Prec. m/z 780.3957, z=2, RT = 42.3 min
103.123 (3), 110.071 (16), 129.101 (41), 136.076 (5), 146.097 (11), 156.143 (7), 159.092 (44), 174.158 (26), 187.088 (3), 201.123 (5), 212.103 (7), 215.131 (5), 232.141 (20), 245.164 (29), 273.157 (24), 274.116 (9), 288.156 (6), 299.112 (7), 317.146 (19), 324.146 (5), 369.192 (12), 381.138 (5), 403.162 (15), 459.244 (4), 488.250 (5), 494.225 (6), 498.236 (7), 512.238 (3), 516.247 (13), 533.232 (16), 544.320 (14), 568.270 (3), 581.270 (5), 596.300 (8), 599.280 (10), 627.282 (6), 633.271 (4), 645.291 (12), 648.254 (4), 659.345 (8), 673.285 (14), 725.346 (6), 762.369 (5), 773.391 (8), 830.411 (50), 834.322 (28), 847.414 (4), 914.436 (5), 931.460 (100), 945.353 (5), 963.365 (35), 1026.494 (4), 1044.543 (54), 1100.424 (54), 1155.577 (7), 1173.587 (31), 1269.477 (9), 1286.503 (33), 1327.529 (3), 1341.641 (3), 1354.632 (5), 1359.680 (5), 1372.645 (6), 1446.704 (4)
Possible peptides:
1) ISWEITGNDANALR, probability 0.99
PTMs: none
Chemical formula: C67H106N20O23
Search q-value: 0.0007
Fragment matches: 159.092 (immonium W) | 201.123 (b2) | 369.192 (b3-H2O) | 403.162 (int. SWE) | 488.250 (a4) | 498.236 (b4-H2O) | 516.247 (b4) | 544.320 (y5) | 659.345 (y6) | 773.391 (y7) | 830.411 (y8) | 914.436 (y9-NH3) | 931.460 (y9) | 1044.543 (y10) | 1155.577 (y11-H2O) | 1173.587 (y11) | 1446.704 (y13)

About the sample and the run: Digestion protease: trypsin.